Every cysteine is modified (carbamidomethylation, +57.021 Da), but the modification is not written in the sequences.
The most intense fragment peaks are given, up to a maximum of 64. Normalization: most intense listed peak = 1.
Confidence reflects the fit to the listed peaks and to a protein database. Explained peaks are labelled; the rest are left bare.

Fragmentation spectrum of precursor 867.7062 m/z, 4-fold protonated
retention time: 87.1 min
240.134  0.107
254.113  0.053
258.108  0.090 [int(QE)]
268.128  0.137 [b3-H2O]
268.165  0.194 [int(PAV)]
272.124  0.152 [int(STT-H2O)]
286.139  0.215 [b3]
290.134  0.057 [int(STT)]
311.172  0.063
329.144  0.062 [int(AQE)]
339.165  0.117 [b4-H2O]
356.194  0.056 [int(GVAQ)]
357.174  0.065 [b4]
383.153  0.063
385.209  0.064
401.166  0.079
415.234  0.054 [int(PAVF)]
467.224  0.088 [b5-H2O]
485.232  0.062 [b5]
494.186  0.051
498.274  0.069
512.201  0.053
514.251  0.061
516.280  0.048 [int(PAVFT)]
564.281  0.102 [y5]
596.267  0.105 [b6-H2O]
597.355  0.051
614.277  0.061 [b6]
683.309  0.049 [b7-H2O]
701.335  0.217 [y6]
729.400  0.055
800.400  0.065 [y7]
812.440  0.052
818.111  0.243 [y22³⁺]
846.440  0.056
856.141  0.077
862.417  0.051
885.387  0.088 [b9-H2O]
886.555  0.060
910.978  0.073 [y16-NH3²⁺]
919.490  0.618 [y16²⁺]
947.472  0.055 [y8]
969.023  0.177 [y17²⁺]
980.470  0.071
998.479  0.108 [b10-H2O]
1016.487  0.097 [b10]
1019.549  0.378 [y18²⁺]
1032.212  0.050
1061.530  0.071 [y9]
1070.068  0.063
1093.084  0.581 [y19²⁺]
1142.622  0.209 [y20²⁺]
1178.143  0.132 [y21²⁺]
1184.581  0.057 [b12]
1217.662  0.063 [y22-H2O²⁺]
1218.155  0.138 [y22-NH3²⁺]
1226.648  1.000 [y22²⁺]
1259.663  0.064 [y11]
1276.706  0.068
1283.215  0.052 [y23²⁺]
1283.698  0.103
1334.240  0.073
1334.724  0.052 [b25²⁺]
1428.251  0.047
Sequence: EGVAQESTTLPAVFTVPIRPDVVNFVHTNMAK
Reliability: near certain
Modified residues: none
Chemical formula: C155H247N41O47S
Calculated mass: 3466.7919 Da
Precursor error: +1.1 ppm
Bonds covered: 18 of 31
Protein match: Large ribosomal subunit protein uL4 C-terminal domain-containing protein (Esi_0454_0002, D7G1N6)
Protein positions: 13-44
Organism: Ectocarpus siliculosus
Neutral mass: 3466.796 Da
Order not shown by the fragments: E1-V3, S7-T9, P17-D21, T28-K32

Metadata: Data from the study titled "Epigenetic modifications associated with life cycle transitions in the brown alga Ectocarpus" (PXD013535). The sample analysed here came from Ectocarpus siliculosus. The sample: strain: Ec32; material: histones from isolated nuclei; extract: acid-extracted histones, SDS-PAGE gel band, protease digest. The protease used was trypsin. Tandem mass spectra were obtained on Q Exactive HF-X by means of HCD fragmentation.